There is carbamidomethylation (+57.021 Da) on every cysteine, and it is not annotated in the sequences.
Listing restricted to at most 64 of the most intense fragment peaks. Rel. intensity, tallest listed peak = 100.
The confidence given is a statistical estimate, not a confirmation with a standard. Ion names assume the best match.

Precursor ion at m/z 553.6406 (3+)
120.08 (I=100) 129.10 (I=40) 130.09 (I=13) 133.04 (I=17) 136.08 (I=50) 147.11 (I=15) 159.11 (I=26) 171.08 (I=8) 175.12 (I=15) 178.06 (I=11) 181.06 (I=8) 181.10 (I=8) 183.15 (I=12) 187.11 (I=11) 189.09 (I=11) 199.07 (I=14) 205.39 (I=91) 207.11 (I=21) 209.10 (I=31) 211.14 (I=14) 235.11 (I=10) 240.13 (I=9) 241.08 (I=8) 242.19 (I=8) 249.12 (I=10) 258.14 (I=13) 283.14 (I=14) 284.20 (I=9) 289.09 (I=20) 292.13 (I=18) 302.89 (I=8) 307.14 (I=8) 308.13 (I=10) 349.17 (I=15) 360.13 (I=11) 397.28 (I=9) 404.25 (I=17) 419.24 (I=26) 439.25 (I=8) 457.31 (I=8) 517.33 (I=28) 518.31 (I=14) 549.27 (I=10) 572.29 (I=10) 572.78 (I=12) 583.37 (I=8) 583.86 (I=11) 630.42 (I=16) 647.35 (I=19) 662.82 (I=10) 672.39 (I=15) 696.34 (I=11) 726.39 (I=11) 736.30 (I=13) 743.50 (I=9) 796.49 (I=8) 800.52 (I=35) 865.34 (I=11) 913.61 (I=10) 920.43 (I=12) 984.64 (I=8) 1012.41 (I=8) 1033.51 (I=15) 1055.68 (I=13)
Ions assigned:
147.11: y1
404.25: y3
517.33: y4
630.42: y5
743.50: y6
800.52: y7
913.61: y8
457.31: y8^2+
984.64: y9
1055.68: y10
672.39: y12^2+
129.10: y1-H2O
130.09: y1-NH3
258.14: y2-H2O
583.37: y11-H2O^2+
199.07: b2-H2O
189.09: a2
284.20: int LGL
360.13: int CQA
397.28: int LGLI
133.04: immonium C(cam)
583.86: y11-H2O^2+ 13C
Best hit: ESVCQAALGLILKEK [almost certain]
Modified residues: only the fixed ones; Formula: C72H127N19O23S; Mass error: -4.4 ppm; Explained intensity: 31%; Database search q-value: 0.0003; Taxon: Mus musculus; Precursor neutral mass: 1657.900 Da

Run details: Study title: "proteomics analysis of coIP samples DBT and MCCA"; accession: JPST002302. The sample was prepared from Mus musculus. The sample: treatment: anti-MCCA antibody pull-down. Proteolytic enzyme: trypsin. Precursors were fragmented using HCD; instrument: Q Exactive.